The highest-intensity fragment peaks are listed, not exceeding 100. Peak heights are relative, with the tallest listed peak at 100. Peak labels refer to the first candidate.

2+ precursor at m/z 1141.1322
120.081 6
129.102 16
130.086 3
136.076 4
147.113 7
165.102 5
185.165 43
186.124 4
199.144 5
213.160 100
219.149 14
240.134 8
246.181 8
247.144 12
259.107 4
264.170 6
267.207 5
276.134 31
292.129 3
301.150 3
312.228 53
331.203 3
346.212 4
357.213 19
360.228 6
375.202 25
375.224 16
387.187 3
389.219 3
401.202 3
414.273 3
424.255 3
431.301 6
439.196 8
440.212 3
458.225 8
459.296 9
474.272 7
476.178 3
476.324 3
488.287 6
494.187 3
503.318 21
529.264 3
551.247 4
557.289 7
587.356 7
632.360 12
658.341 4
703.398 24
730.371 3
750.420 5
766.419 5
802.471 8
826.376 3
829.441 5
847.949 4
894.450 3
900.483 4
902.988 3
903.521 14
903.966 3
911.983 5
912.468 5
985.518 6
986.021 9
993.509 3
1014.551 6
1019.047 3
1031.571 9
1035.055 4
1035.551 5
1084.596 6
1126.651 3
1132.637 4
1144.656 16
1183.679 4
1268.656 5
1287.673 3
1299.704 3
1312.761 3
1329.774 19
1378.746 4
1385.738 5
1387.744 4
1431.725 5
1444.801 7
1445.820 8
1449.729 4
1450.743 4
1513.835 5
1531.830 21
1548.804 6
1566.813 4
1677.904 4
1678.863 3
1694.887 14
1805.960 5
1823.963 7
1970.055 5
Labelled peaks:
* 147.113 = y1
* 246.181 = y2
* 375.224 = y3
* 503.318 = y4
* 632.360 = y5
* 703.398 = y6
* 802.471 = y7
* 903.521 = y8
* 1031.571 = y9
* 1144.656 = y10
* 1329.774 = y12
* 1444.801 = y13
* 1531.830 = y14
* 766.419 = y14^2+
* 1694.887 = y15
* 847.949 = y15^2+
* 911.983 = y16^2+
* 985.518 = y17^2+
* 1035.055 = y18^2+
* 213.160 = b2
* 312.228 = b3
* 459.296 = b4
* 587.356 = b5
* 750.420 = b6
* 1378.746 = b12
* 129.102 = y1-18
* 130.086 = y1-17
* 357.213 = y3-18
* 1014.551 = y9-17
* 1126.651 = y10-18
* 1513.835 = y14-18
* 185.165 = a2
* 431.301 = a4
* 186.124 = int(GK)
* 199.144 = int(VV)
* 219.149 = int(VF-28)
* 247.144 = int(VF)
* 276.134 = int(FQ)
* 292.129 = int(QY)
* 301.150 = int(DGK)
* 346.212 = int(VVF)
* 375.202 = int(VFQ)
* 387.187 = int(EKE)
* 401.202 = int(TVAE)
* 439.196 = int(FQY)
* 458.225 = int(AEKE)
* 474.272 = int(VVFQ)
* 494.187 = int(QYSD)
* 120.081 = Imm-F
* 136.076 = Imm-Y
* 986.021 = y17^2+ iso1
* 1035.551 = y18^2+ iso1
Best candidate: IVVFQYSDGKLQTVAEKEVK (confidence 0.90)
Modifications: none
Precursor mass error: +5.8 ppm
Intensity explained: 76%
Bonds covered: 17 of 19
Protein match: DNA damage-binding protein 1 (DDB1, Q16531)
Protein's organism: Homo sapiens
Measured neutral mass: 2280.250 Da
Residues whose order the peaks leave open: I1-V2, G9-K10

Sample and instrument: The origin of the sample is Homo sapiens. Conditions of this sample: clinical group: histologically normal; time: fetal; material: ovary; extract: basic reversed-phase peptide fractionation; method: basic reversed-phase fractionation, LTQ Orbitrap Elite; fraction: 13. Proteins were proteolysed with trypsin. Fragmentation was done with HCD.